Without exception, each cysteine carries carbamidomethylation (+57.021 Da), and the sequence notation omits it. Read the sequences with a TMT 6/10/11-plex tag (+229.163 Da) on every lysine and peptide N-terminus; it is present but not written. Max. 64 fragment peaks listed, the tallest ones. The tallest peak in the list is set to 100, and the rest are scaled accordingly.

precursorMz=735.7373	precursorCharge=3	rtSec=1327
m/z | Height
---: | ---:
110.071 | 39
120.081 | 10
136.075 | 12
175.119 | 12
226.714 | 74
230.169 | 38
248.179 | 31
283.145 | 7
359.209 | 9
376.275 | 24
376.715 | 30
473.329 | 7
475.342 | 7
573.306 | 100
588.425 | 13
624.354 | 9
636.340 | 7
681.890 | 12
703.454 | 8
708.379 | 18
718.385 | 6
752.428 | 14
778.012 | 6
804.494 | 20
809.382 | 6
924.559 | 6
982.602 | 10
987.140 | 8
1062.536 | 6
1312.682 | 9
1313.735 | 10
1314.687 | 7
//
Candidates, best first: {"GHSLQYFTTHTDLVK": "secure, 99%"}
PTMs: only the fixed ones
Error: -4.3 ppm
Fragment matches: 376.275 -> y(1) | 475.342 -> y(2) | 588.425 -> y(3) | 703.454 -> y(4) | 804.494 -> y(5) | 624.354 -> b(4) | 752.428 -> b(5) | 376.715 -> b(5)^2 | 1062.536 -> b(7) | 809.382 -> b(12)^2 | 924.559 -> y(6)-NH3 | 718.385 -> y(10)-H2O^2 | 573.306 -> b(8)-H2O^2 | 110.071 -> immonium H | 120.081 -> immonium F | 136.075 -> immonium Y | 230.169 -> tag ion

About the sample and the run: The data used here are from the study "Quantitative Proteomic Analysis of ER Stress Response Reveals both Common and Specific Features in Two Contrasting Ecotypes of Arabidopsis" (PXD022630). Organism of origin: Arabidopsis thaliana. Recorded for this sample: material: whole seedlings. The protein sample was treated with trypsin for digestion. The instrument was Q Exactive, and the fragmentation method was HCD.